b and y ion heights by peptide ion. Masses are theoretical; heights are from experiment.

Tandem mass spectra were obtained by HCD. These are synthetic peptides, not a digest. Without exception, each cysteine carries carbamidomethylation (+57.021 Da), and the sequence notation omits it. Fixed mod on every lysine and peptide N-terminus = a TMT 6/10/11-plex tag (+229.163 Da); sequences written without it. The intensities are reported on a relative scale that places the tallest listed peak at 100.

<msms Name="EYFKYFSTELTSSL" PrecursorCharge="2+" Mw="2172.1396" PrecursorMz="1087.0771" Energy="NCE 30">
<mz_values>219.1339 306.1660 359.2128 407.2137 520.2977 522.2761 669.3445 712.3867 762.9106 827.4319 837.4200 883.9739 934.4977 978.0138 984.4884 1021.5298 1026.6024 1189.6658 1336.7341 1423.7662 1504.8097 1524.8138 1651.8781 1653.8564 1766.9406 1814.9414</mz_values>
<intensity_values>5 4 9 3 2 5 7 12 14 92 1 100 93 40 2 27 10 7 8 3 3 3 2 5 3 2</intensity_values>
<ann>"y2" "y3" "b1" "y4" "y5" "b2" "b3" "b7^2+" "b8^2+" "b9^2+" "y8" "b10^2+" "b11^2+" "b12^2+" "y9" "b13^2+" "b4" "b5" "b6" "b7" "y11" "b8" "y12" "b9" "b10" "y13"</ann>
</msms>

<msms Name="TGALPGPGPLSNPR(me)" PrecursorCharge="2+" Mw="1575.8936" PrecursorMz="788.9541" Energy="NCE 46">
<mz_values>189.1346 286.1874 331.2179 388.2393 400.2303 459.2765 487.2623 572.3605 600.3464 669.4133 697.3992 726.4348 754.4206 851.4734 880.5090 908.4948 1005.5476</mz_values>
<intensity_values>14 20 20 62 3 100 5 42 2 2 3 15 4 2 6 3 10</intensity_values>
<ann>"y1" "y2" "b1" "b2" "y3" "b3" "y4" "b4" "y5" "b5" "y6" "b6" "y7" "y8" "b8" "y9" "y10"</ann>
</msms>

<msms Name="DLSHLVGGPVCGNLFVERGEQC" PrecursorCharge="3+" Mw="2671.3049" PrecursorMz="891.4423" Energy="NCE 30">
<mz_values>179.0485 307.1071 341.6897 345.1971 398.2318 447.7660 458.2812 476.2767 504.7874 545.3132 553.3138 602.8480 649.2722 682.3721 682.8633 711.3741 768.3955 778.3148 795.4562 824.9376 832.8796 861.3903 877.3832 889.9011 894.5247 898.4717 939.4353 951.5461 1008.5676 1024.4517 1137.5358 1183.6099 1204.6887 1247.6392 1251.5786 1308.6001 1468.6307 1567.6992 1664.7520 1721.7734 1778.7949</mz_values>
<intensity_values>8 3 100 5 67 20 4 14 39 17 9 21 8 42 9 4 18 11 22 13 5 3 16 2 20 3 1 9 11 22 7 3 2 2 5 14 14 2 3 2 7</intensity_values>
<ann>"y1" "y2" "b4^2+" "b1" "b5^2+" "b6^2+" "b2" "b7^2+" "b8^2+" "b3" "b9^2+" "b10^2+" "y5" "b4" "b11^2+" "b12^2+" "b13^2+" "y6" "b5" "b14^2+" "y14^2+" "y15^2+" "y7" "y16^2+" "b6" "b15^2+" "y17^2+" "b7" "b8" "y8" "y9" "b20^2+" "b10" "b21^2+" "y10" "y11" "y12" "y13" "y14" "y15" "y16"</ann>
</msms>